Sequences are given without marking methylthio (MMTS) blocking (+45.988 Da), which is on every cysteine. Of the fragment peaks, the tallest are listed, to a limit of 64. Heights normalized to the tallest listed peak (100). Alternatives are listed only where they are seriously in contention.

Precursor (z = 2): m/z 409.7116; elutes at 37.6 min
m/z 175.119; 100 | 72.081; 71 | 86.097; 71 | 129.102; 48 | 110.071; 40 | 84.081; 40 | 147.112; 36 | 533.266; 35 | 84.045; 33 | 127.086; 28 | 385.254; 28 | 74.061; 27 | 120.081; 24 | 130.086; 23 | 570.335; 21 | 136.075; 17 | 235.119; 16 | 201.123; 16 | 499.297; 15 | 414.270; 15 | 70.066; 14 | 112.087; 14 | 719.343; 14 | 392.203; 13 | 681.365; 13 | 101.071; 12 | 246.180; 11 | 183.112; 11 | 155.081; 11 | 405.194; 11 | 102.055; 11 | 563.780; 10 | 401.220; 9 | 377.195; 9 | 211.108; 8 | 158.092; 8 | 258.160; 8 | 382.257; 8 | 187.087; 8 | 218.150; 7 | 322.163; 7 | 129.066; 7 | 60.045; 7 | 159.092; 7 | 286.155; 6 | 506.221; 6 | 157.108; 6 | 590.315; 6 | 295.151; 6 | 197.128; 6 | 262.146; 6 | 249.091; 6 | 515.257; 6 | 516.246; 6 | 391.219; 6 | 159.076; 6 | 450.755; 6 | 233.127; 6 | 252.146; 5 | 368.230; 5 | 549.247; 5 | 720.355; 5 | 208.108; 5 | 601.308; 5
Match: M[Oxidation]TANPLR
Confidence: 0.98
Modified residues: oxidation on M1; Calculated monoisotopic mass: 817.4116 Da; Error: -3.6 ppm; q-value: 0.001; Source protein: Putative aldehyde dehydrogenase-like protein YHR039C (MSC7, P38694); Location: 413-419; Neutral mass: 817.409 Da
Peak identities:
m/z 175.119; 100 [y1] | 72.081; 71 [none] | 86.097; 71 [imm(L/I)] | 129.102; 48 [none] | 110.071; 40 [none] | 84.081; 40 [none] | 147.112; 36 [none] | 533.266; 35 [none] | 84.045; 33 [none] | 127.086; 28 [none] | 385.254; 28 [y3] | 74.061; 27 [imm(T)] | 120.081; 24 [none] | 130.086; 23 [none] | 570.335; 21 [y5] | 136.075; 17 [none] | 235.119; 16 [none] | 201.123; 16 [none] | 499.297; 15 [y4] | 414.270; 15 [none] | 70.066; 14 [imm(P)] | 112.087; 14 [imm(R-NH3)] | 719.343; 14 [none] | 392.203; 13 [none] | 681.365; 13 [none] | 101.071; 12 [none] | 246.180; 11 [none] | 183.112; 11 [none] | 155.081; 11 [none] | 405.194; 11 [none] | 102.055; 11 [none] | 563.780; 10 [none] | 401.220; 9 [none] | 377.195; 9 [none] | 211.108; 8 [none] | 158.092; 8 [y1-NH3] | 258.160; 8 [none] | 382.257; 8 [none] | 187.087; 8 [none] | 218.150; 7 [none] | 322.163; 7 [none] | 129.066; 7 [none] | 60.045; 7 [none] | 159.092; 7 [none] | 286.155; 6 [none] | 506.221; 6 [none] | 157.108; 6 [y1-H2O] | 590.315; 6 [none] | 295.151; 6 [none] | 197.128; 6 [none] | 262.146; 6 [none] | 249.091; 6 [b2] | 515.257; 6 [none] | 516.246; 6 [none] | 391.219; 6 [none] | 159.076; 6 [none] | 450.755; 6 [none] | 233.127; 6 [none] | 252.146; 5 [none] | 368.230; 5 [y3-NH3] | 549.247; 5 [none] | 720.355; 5 [none] | 208.108; 5 [none] | 601.308; 5 [none]

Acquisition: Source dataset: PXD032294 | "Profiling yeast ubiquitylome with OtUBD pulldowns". Sample source (organism): Saccharomyces cerevisiae. Conditions of this sample: material: whole cell lysate, affinity pulldown eluate; medium: YPD; time: mid-exponential phase. The protease here was trypsin. The mass spectrometer used for acquisition was Q Exactive.